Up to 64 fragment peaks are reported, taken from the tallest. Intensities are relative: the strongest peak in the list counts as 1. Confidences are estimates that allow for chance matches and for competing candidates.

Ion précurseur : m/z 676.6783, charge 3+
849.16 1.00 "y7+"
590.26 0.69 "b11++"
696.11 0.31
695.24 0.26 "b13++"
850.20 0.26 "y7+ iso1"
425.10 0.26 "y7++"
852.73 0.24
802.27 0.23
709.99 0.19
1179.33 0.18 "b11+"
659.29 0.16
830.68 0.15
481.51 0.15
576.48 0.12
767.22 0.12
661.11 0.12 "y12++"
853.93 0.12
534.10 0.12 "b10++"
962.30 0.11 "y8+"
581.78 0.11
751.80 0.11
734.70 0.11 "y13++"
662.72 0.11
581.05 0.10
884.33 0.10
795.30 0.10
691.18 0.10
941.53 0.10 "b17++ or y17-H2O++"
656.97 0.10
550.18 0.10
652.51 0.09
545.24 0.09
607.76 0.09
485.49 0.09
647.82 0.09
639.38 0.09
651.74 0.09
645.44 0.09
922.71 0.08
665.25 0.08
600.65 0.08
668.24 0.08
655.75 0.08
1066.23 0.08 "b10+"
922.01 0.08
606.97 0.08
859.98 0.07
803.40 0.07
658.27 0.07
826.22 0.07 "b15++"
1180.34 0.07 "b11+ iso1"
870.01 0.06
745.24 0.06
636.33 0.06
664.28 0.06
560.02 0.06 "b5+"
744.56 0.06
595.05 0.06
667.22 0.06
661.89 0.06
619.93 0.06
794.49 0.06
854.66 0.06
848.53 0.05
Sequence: KNGFIFSSGQLPIDM(+15.99)ETK
How sure: 90%
Elemental formula: C90H142N22O29S
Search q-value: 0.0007
From protein: 2-iminobutanoate/2-iminopropanoate deaminase (C8U37_10514, A0A2T5IMY2)
Order taken from the database: K1-I5, S7-Q10, P12-I13, D14-M15, E16-K18

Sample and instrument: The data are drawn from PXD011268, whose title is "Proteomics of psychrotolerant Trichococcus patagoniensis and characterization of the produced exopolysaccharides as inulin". Organism of origin: Trichococcus patagoniensis. Sample conditions: strain: DSM 18806T; material: cells; treatment: growth at 0 °C; extract: French press lysate, in-gel tryptic digest; fraction: gel slice d. Cleavage enzyme: trypsin. Acquired on LTQ Orbitrap with CID. Fragments were measured at unit resolution, so match them within 0.5 m/z.